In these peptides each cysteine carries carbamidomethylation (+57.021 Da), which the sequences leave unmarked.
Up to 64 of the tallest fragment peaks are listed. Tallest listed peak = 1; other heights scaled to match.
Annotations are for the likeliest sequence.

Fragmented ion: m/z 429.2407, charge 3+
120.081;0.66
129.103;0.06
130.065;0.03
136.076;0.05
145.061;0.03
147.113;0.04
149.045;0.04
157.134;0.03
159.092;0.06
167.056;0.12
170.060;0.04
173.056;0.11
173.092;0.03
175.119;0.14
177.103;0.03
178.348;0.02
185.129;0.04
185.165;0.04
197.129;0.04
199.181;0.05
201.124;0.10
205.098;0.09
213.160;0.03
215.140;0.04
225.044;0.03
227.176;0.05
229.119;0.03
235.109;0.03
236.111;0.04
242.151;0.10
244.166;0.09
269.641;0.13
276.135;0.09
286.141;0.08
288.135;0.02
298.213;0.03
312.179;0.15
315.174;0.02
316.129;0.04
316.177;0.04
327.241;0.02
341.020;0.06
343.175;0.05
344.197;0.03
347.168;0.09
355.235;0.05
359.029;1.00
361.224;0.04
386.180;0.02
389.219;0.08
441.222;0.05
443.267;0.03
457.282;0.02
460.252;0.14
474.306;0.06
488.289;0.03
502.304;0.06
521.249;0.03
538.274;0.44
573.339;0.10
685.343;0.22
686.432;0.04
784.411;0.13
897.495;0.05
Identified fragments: y1 +R at 175.119 | y2 +H at 312.179 | y3 +E at 441.222 | y4 +P at 538.274 | y4++ at 269.641 | y5 +F at 685.343 | y5++ at 343.175 | y6 +V at 784.411 | y7 +L at 897.495 | b2 +FG at 205.098 | b3 +A at 276.135 | b4 +L at 389.219 | b5 +L at 502.304 | y4-NH3 at 521.249 | a2 at 177.103 | a4 at 361.224 | a5 at 474.306 | internal-AL-CO at 157.134 | internal-AL at 185.129 | internal-LV-CO at 185.165 | internal-LL-CO at 199.181 | internal-LV at 213.160 | internal-LL at 227.176 | internal-GAL at 242.151 | internal-ALL at 298.213 | internal-VFP at 344.197 | internal-GALL at 355.235 | internal-LVFP at 457.282 | imm F at 120.081
Putative peptide: FGALLVFPEHR
Est. probability: 0.99
Modified residues: none; Explained intensity: 52%; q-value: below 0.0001; Stretches of unproven order: F1-G2

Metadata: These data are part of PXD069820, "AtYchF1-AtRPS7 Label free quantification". In terms of species, the sample is from Arabidopsis thaliana. The sample: material: whole seedlings; time: 11 days old. Proteins were cut into peptides with trypsin. Instrument: Orbitrap Fusion Lumos, HCD.